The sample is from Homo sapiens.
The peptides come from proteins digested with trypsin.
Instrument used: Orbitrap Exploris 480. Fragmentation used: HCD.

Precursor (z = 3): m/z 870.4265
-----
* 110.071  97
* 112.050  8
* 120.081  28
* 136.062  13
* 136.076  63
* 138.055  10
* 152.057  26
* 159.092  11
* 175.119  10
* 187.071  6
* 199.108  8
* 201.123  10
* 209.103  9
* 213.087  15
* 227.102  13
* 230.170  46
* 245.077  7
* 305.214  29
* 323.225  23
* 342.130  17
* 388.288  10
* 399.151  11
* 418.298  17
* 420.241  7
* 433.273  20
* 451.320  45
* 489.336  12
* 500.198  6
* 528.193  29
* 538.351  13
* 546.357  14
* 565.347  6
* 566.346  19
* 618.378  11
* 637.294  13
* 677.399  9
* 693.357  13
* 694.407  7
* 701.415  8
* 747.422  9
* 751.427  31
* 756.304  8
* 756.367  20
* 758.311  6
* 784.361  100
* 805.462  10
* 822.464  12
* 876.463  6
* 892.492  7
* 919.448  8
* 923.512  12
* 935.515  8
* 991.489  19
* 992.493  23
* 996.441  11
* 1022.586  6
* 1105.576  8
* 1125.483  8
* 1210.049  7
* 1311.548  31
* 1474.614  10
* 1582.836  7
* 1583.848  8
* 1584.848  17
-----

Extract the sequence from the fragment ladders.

A neutral mass of 2608.258 Da follows from the precursor at m/z 870.4265 with charge 3+.

y series, read from the C-terminus, beginning at water plus a proton (19.018):
y1 451.320: +432.302 = K(+304.21)
y2 566.346: +115.026 = D
y3 694.407: +128.061 = Q
y4 751.427: +57.020 = G
y5 822.464: +71.037 = A
y6 923.512: +101.048 = T
y7 1022.586: +99.074 = V
From the final y ion to the whole peptide (MH+): 1586.68 = a stretch of undetermined residues

b ladder, starting at 1.007 for a proton, read from the N-terminus:
b1 420.241: +419.234 = D with the terminal +304.21
b3 637.294: +217.053 = tentatively C(+57.02) + G, order unknown
b4 784.361: +147.067 = F
b6 996.441: +212.080 = tentatively D + P, order unknown
b7 1125.483: +129.042 = E
b(n) 1311.548: +186.065 = tentatively W, or A + D, or E + G, order unknown
b(n) 1474.614: +163.066 = Y

From b 1474.614, y 1022.586 and the neutral mass: 113.07 = L/I

Sequence with mass gaps: (tmtpro)-D<gap 217.053>F<gap 212.080>E<gap 186.065>YLVTAGQDK(tmtpro). Read L as L or I.

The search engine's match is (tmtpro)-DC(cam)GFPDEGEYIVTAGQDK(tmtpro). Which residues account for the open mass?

The gap of 217.053 is C(cam)G, calculated 217.052.
The gap of 212.080 is PD, calculated 212.080.
The gap of 186.065 is GE, calculated 186.064.
Total: 2608.261 Da calculated, 2608.258 Da from the precursor.

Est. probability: 0.99
Peaks accounted for: 451.320 -> y1, 566.346 -> y2, 694.407 -> y3, 751.427 -> y4, 822.464 -> y5, 923.512 -> y6, 1022.586 -> y7, 420.241 -> b1, 637.294 -> b3, 784.361 -> b4, 996.441 -> b6, 1125.483 -> b7, 1311.548 -> b9, 1474.614 -> b10, 756.367 -> a4, 342.130 -> internal-PDE, 399.151 -> internal-PDEG, 528.193 -> internal-PDEGE, 120.081 -> immonium F, 136.076 -> immonium Y, 305.214 -> tag ion